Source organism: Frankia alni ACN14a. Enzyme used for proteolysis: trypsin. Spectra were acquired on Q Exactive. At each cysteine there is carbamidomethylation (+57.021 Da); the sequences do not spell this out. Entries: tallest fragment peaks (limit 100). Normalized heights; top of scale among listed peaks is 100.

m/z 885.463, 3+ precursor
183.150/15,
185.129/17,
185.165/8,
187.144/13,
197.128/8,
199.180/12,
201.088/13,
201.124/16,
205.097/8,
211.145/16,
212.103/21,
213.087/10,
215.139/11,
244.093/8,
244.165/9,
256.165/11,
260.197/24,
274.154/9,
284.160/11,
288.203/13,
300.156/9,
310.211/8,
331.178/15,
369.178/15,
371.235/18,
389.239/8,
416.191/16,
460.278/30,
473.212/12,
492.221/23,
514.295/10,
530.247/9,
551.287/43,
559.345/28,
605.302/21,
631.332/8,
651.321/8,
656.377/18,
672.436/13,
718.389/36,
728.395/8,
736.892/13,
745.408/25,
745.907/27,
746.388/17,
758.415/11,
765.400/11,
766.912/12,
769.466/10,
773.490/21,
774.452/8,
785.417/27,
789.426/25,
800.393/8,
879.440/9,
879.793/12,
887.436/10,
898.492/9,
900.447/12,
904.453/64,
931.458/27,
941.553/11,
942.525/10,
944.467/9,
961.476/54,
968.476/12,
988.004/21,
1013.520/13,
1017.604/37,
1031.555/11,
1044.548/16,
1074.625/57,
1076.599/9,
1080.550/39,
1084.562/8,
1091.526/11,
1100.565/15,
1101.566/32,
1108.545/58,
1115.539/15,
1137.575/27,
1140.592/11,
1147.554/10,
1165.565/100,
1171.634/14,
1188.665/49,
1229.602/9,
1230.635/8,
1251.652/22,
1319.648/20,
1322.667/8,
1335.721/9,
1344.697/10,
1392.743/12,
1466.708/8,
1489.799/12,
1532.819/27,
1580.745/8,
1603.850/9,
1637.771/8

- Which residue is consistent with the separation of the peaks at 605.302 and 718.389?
  Spacing 113.087 -> leucine or isoleucine (L/I), residue mass 113.084.

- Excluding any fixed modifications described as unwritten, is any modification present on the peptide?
  No.

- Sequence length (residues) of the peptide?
  Residue count: 25.

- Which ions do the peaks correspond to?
  y2 at 260.20, y3 at 389.24, y4 at 460.28, y5 at 559.35, y6 at 672.44, y9 at 1017.60, y10 at 1074.63, y11 at 1188.67, y12 at 1335.72, y13 at 1392.74, y14 at 1489.80, y14 2+ at 745.41, b4 at 492.22, b5 at 605.30, b6 at 718.39, b7 at 789.43, b8 at 904.45, b9 at 961.48, b10 at 1108.55, b11 at 1165.57, b13 at 1319.65, b14 at 1466.71, b15 at 1580.75, b16 at 1637.77, y11-NH3 at 1171.63, y14-NH3 2+ at 736.89, y15-NH3 2+ at 765.40, b8-NH3 at 887.44, b10-NH3 at 1091.53, b11-H2O at 1147.55, b13-H2O 2+ at 651.32, a10 at 1080.55, a11 at 1137.58, p-NH3 3+ at 879.79, int. LA at 185.13, int. TI-CO at 187.14, int. TI-H2O at 197.13, int. AE at 201.09, int. GF at 205.10, int. GPG at 212.10, int. TI at 215.14, int. ADG at 244.09, int. LAD at 300.16, int. PGFN at 416.19, int. PGFNG at 473.21, y14 2+ isotope at 745.91

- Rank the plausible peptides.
  RGYDLLADGFGPGFNGPFTIVAEIK (99%)

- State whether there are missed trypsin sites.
  1, after R1.